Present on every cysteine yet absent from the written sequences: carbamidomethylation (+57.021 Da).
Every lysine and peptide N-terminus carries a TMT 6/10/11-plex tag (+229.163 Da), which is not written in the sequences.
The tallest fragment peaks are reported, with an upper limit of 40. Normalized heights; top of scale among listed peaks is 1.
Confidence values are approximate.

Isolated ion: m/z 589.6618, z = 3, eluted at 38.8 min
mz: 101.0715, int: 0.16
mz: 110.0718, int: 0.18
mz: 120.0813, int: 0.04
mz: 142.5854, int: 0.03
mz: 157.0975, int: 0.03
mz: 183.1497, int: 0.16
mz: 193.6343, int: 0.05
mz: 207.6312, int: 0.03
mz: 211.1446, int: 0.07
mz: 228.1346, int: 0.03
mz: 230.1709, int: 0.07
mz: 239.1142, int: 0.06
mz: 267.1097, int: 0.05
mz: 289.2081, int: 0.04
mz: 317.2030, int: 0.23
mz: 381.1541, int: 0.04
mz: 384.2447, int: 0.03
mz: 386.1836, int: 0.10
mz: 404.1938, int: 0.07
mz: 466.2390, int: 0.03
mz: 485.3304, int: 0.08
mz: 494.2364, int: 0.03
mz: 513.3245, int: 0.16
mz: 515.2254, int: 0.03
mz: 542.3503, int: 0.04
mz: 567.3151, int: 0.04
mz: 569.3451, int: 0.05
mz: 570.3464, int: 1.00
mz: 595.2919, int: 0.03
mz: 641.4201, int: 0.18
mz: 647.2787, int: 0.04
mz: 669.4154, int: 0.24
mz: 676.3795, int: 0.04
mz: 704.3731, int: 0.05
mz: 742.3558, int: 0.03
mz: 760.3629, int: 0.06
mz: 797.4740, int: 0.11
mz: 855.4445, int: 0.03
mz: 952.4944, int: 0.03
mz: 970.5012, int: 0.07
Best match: SPVGVQPILNEHTF (prob. 99%)
Mass error: +4.0 ppm
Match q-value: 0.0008
Observed mass: 1765.964 Da
Order not shown by the fragments: P2-V3, P7-I8, N10-E11, H12-F14
Assigned peaks:
mz: 101.0715, int: 0.16 <immonium Q>
mz: 110.0718, int: 0.18 <immonium H>
mz: 120.0813, int: 0.04 <immonium F>
mz: 142.5854, int: 0.03 <n/a>
mz: 157.0975, int: 0.03 <internal-VG>
mz: 183.1497, int: 0.16 <internal-PI-CO>
mz: 193.6343, int: 0.05 <n/a>
mz: 207.6312, int: 0.03 <n/a>
mz: 211.1446, int: 0.07 <internal-PI>
mz: 228.1346, int: 0.03 <internal-VQ>
mz: 230.1709, int: 0.07 <tag ion>
mz: 239.1142, int: 0.06 <internal-HT>
mz: 267.1097, int: 0.05 <internal-EH>
mz: 289.2081, int: 0.04 <a1>
mz: 317.2030, int: 0.23 <b1>
mz: 381.1541, int: 0.04 <internal-NEH>
mz: 384.2447, int: 0.03 <n/a>
mz: 386.1836, int: 0.10 <y3-H2O>
mz: 404.1938, int: 0.07 <y3>
mz: 466.2390, int: 0.03 <n/a>
mz: 485.3304, int: 0.08 <a3>
mz: 494.2364, int: 0.03 <internal-LNEH>
mz: 513.3245, int: 0.16 <b3>
mz: 515.2254, int: 0.03 <y4-H2O>
mz: 542.3503, int: 0.04 <a4>
mz: 567.3151, int: 0.04 <internal-PILNE>
mz: 569.3451, int: 0.05 <n/a>
mz: 570.3464, int: 1.00 <b4>
mz: 595.2919, int: 0.03 <n/a>
mz: 641.4201, int: 0.18 <a5>
mz: 647.2787, int: 0.04 <y5>
mz: 669.4154, int: 0.24 <b5>
mz: 676.3795, int: 0.04 <n/a>
mz: 704.3731, int: 0.05 <internal-PILNEH>
mz: 742.3558, int: 0.03 <y6-H2O>
mz: 760.3629, int: 0.06 <y6>
mz: 797.4740, int: 0.11 <b6>
mz: 855.4445, int: 0.03 <y7-H2O>
mz: 952.4944, int: 0.03 <y8-H2O>
mz: 970.5012, int: 0.07 <y8>

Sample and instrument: The sample was prepared from Homo sapiens. The sample: run type: fraction series; material: synovial tissue; mixed groups: rheumatoid arthritis pools and osteoarthritis pools; extract: high pH reversed-phase peptide fraction. The protease used was trypsin. These are HCD spectra acquired on Q Exactive.